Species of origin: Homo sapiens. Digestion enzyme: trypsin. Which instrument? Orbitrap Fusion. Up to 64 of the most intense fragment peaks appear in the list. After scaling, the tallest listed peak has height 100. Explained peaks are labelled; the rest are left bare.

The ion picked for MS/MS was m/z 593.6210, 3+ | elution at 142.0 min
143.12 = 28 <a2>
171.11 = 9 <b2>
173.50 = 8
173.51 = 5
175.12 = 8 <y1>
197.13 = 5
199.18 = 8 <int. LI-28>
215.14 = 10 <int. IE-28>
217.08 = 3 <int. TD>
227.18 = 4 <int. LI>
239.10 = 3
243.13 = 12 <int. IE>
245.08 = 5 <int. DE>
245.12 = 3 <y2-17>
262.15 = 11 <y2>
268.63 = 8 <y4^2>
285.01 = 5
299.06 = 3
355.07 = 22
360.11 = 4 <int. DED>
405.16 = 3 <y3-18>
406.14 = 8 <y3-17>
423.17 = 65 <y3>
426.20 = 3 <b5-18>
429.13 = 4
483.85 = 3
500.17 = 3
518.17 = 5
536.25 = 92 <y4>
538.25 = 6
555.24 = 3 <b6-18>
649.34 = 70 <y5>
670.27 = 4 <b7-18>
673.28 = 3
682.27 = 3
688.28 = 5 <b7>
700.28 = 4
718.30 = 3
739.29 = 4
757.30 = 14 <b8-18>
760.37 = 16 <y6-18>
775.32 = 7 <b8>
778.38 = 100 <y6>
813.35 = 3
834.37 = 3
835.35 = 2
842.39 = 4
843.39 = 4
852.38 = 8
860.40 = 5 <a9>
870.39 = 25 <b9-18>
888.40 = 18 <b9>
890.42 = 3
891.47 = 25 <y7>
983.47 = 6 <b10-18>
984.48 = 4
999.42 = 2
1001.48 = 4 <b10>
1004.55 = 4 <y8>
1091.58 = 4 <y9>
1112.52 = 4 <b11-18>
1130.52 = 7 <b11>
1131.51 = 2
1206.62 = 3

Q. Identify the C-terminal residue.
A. R, that is, arginine.

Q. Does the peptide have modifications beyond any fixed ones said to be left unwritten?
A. Yes, the peptide carries carboxymethylation on C14.

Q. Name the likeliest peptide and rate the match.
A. GLGTDEDSLIEIIC[+58.0055]SR
Estimated confidence: 99%

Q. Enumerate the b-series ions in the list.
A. b2, b7, b8, b9, b10 and b11.

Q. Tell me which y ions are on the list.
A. y1, y2, y3, y4, y5, y6, y7, y8 and y9.